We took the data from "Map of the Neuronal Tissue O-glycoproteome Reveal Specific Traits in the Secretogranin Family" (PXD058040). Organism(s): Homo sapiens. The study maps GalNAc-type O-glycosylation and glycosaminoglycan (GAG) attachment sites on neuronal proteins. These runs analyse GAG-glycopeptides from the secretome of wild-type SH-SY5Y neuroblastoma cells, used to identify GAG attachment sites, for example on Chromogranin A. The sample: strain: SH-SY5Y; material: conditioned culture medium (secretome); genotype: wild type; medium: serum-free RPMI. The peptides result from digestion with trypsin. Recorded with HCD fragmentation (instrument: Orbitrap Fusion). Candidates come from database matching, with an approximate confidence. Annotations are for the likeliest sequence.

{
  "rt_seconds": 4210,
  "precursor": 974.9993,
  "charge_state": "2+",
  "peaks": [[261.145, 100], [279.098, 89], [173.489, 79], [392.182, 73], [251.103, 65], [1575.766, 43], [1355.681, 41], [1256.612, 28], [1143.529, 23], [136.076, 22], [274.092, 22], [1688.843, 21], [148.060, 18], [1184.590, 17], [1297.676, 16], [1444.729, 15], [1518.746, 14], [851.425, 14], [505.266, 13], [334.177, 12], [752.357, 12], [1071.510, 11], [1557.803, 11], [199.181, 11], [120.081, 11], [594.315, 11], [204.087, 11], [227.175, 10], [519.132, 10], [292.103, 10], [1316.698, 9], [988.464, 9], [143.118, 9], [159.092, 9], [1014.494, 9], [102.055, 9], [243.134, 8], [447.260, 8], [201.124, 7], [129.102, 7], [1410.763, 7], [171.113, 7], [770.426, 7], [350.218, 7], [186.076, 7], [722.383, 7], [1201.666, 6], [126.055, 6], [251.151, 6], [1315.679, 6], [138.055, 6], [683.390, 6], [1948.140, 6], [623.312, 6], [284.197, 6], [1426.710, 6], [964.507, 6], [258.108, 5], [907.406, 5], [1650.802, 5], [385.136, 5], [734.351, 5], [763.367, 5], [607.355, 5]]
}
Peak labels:
y1	148.060
y2	261.145
y5	594.315
y12	1315.679
y13	1444.729
y14	1557.803
b2	279.098
b3	392.182
b4	505.266
b8	907.406
b10	1143.529
b11	1256.612
b12	1355.681
b13	1518.746
b14	1575.766
b15	1688.843
y2-18	243.134
y12-18	1297.676
y13-18	1426.710
b9-18	988.464
a2	251.103
GI-28 internal	143.118
GI internal	171.113
LI-28 internal	199.181
TV internal	201.124
LI internal	227.175
HL internal	251.151
GIL internal	284.197
YGI internal	334.177
VHL internal	350.218
YGIL internal	447.260
imm E	102.055
imm Y	136.076
Sequences that fit:
  DYLIEDGTVHLVYGILE, 0.99
Mods: none | Chemical formula: C90H137N19O29 | Theoretical neutral mass: 1947.9830 Da | Explained intensity: 69% | Bond coverage: 12 of 16 | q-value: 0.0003 | Protein: Dopamine beta-hydroxylase (DBH, P09172) | Position in protein: 158-174 | Species: Homo sapiens | Cleavage: one end was not made by the enzyme